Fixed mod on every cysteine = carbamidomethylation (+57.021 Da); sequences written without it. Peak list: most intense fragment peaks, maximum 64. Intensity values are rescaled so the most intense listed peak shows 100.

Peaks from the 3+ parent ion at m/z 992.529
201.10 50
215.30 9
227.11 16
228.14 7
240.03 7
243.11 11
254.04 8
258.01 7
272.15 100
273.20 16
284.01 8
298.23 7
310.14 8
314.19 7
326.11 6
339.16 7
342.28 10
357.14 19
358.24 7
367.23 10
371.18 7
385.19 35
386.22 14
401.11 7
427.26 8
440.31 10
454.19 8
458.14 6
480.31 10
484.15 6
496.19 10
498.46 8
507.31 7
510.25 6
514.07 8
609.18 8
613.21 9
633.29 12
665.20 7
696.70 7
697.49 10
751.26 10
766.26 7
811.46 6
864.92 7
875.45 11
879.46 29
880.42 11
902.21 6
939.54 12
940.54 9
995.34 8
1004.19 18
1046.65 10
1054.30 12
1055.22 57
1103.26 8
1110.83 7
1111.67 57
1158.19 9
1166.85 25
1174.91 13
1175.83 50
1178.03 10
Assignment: TVAILEQLTEEQLDREIDLTSAFGRK 0.99
Modifications: none
Elemental formula: C129H215N35O45
Cleavages seen: 12 of 25
From protein: Uncharacterized protein YjoA (yjoA, O34334)
Precursor neutral mass: 2974.565 Da
Peak labels: y4 at 507.31; y6 at 665.20; y7 at 766.26; y8 at 879.46; y8(2+) at 440.31; y15(2+) at 875.45; y16(2+) at 939.54; y17(2+) at 1004.19; y20(2+) at 1174.91; b2 at 201.10; b3 at 272.15; b4 at 385.19; b5 at 498.46; y3-H2O at 342.28; b4-H2O at 367.23; b5-H2O at 480.31; a4 at 357.14; y8 iso1 at 880.42

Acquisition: Sample from Bacillus subtilis subsp. subtilis NCIB 3610 = ATCC 6051 = DSM 10. Experimental condition: strain: NCIB 3610; material: pellicle biofilm cells; time: 32 h. For digestion, trypsin was used. How were the ions fragmented? By HCD. Fragments were measured at unit resolution, so match them within 0.5 m/z.